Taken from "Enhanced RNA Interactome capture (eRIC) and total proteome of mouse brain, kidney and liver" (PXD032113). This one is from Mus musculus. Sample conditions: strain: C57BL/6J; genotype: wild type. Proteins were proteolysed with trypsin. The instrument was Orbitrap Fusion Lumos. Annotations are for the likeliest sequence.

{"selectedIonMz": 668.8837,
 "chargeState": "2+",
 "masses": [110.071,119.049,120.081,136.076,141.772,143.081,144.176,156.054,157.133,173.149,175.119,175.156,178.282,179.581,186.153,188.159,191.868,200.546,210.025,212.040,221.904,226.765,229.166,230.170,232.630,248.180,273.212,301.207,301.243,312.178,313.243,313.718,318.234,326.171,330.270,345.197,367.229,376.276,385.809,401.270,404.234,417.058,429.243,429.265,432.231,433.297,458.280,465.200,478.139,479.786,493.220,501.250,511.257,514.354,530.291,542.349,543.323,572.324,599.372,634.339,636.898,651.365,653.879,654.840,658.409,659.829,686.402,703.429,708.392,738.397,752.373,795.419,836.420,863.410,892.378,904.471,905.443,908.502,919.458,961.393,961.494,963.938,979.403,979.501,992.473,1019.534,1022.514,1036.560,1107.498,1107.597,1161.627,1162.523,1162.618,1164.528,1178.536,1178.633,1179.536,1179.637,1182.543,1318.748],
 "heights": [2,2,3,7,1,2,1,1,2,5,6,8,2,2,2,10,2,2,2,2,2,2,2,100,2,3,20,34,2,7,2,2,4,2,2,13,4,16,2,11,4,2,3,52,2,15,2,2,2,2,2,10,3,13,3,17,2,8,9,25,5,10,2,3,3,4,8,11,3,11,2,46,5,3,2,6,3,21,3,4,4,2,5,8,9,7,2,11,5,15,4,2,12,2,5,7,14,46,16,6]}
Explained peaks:
y1+ 376.276
y2+ 433.297
y3+ 651.365
y4+ 738.397
y5+ 795.419
y6+ 908.502
y7+ 1036.560
b1+ 301.207
b2+ 429.265
b3+ 542.349
b4+ 599.372
b5+ 686.402
b6+ 904.471
b7+ 961.494
y3-NH3+ 634.339
y7-NH3+ 1019.534
a1+ 273.212
a2+ 401.270
a3+ 514.354
a5+ 658.409
tag ion 230.170
Candidates:
- (tmt)-AQLGSW(diox)GK(tmt) 90%
Chemical formula: C54[13C]8H99N13[15N]2O17
Calculated monoisotopic mass: 1335.7552 Da
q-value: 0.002
Protein match: Eukaryotic translation initiation factor 4 gamma 3 (Eif4g3, Q80XI3)
Position in protein: 1065-1072
Protein's organism: Mus musculus
Residues the ladder does not order: none